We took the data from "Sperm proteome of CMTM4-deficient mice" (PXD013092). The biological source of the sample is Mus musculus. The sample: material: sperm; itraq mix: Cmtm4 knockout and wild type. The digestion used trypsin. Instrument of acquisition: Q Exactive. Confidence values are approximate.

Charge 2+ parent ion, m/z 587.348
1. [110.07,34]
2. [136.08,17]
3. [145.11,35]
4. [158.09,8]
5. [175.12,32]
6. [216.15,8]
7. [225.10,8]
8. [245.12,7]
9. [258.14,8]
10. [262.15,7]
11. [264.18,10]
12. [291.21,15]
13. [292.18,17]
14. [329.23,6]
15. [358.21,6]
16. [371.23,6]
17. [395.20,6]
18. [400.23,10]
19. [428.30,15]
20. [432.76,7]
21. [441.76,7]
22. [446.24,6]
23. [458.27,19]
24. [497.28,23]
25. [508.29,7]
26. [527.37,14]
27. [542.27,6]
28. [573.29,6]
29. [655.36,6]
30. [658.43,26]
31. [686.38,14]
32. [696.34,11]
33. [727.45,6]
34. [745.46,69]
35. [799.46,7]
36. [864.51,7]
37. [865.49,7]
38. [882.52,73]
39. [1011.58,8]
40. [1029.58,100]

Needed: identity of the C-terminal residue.
That is arginine (R).

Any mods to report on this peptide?
Yes (an iTRAQ 4-plex tag on the N-terminus).

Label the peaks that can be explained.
{"175.12": "y1", "262.15": "y2", "658.43": "y6", "745.46": "y7", "882.52": "y8", "441.76": "y8(2+)", "292.18": "b1", "573.29": "b4", "686.38": "b5", "799.46": "b6", "400.23": "b6(2+)", "158.09": "y1-NH3", "245.12": "y2-NH3", "358.21": "y3-NH3", "727.45": "y7-H2O", "864.51": "y8-H2O", "865.49": "y8-NH3", "432.76": "y8-H2O(2+)", "264.18": "a1", "225.10": "internal HS", "258.14": "internal SGL", "371.23": "internal SGLL", "395.20": "internal HSGL", "110.07": "immonium H", "145.11": "cleaved tag"}

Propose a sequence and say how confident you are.
  [+144.1021]-FHSGLLLSR (near certain)

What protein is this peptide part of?
Cilia- and flagella- associated protein 210 (Cfap210, A0JLY1), residues 149 to 157.

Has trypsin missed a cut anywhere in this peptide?
The peptide contains none.

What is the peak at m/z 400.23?
m/z 400.23 is assigned as b6(2+), that is, the first 6 residues (FHSGLL), charge 2+.